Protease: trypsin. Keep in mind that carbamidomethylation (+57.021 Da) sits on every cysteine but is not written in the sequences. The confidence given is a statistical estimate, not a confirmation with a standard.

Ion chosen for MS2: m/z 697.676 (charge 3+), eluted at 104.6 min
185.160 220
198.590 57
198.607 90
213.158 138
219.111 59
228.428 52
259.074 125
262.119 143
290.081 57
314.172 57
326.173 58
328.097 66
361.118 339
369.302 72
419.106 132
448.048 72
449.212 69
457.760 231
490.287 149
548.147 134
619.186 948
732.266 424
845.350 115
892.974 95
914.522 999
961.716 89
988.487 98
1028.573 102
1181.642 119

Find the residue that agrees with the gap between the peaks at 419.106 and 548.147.
The gap amounts to 129.041; the matching residue is glutamate (E) at residue mass 129.043.

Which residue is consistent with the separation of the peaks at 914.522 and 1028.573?
The step is 114.051; asparagine (N) has residue mass 114.043 and matches it.

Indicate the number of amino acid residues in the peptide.
Residues: 18.

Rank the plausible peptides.
[Gln->pyro-Glu]-QM[Oxidation]CEAILAFNPDLVITEK
Confidence: near certain
Could also be: none found

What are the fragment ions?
{"int(LV)": 213.158, "int(AF)": 219.111, "b2": 259.074, "int(FN)": 262.119, "int(CE)": 290.081, "int(EAI)": 314.172, "int(PDL)": 326.173, "int(CEA)": 361.118, "b3": 419.106, "y8++": 457.760, "y4": 490.287, "b4": 548.147, "b5": 619.186, "b6": 732.266, "b7": 845.350, "y8": 914.522, "y9": 1028.573}

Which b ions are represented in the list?
b2, b3, b4, b5, b6 and b7.

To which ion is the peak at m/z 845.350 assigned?
The identity of the m/z 845.350 peak is b7: the first 7 residues (QMCEAIL), charge 1+.

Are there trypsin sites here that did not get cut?
No missed cleavages.

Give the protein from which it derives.
T-complex protein 1 subunit gamma (SMACR_02519, A0A8S8ZL63), residues 277 to 294.